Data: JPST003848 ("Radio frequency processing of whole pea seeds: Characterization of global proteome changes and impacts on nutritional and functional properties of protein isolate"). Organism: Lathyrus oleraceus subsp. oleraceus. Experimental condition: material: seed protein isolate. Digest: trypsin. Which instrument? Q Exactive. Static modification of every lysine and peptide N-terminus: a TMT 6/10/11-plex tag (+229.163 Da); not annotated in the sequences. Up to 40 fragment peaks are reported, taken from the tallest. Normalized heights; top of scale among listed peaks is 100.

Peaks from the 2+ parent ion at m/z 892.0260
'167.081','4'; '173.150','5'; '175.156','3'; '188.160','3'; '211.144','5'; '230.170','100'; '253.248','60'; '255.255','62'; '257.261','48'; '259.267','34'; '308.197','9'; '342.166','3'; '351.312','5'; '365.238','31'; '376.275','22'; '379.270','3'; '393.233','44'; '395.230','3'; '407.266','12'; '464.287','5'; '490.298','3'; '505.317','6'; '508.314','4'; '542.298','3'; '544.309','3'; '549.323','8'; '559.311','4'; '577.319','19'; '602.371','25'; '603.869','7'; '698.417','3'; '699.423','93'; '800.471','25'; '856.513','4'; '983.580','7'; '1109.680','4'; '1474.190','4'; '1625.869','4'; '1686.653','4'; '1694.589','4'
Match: YPSPPLVTPPEK
How sure: 0.99
Alternatives: n/a
Modifications: only the fixed ones; Chemical formula: C79[13C]8H137N15[15N]2O22; Source protein: Glutathione S-transferase dhar3 (KIW84_053562, A0A9D4WTA4); Taxon: Pisum sativum
Peak identities: 376.28 y1, 505.32 y2, 602.37 y3, 699.42 y4, 800.47 y5, 1109.68 y8, 603.87 y9^2, 393.23 b1, 577.32 b3, 983.58 b7, 559.31 b3-H2O, 365.24 a1, 549.32 a3, 211.14 internal PL, 308.20 internal PPL, 395.23 internal SPPL, 407.27 internal PPLV, 508.31 internal PPLVT, 230.17 intact tag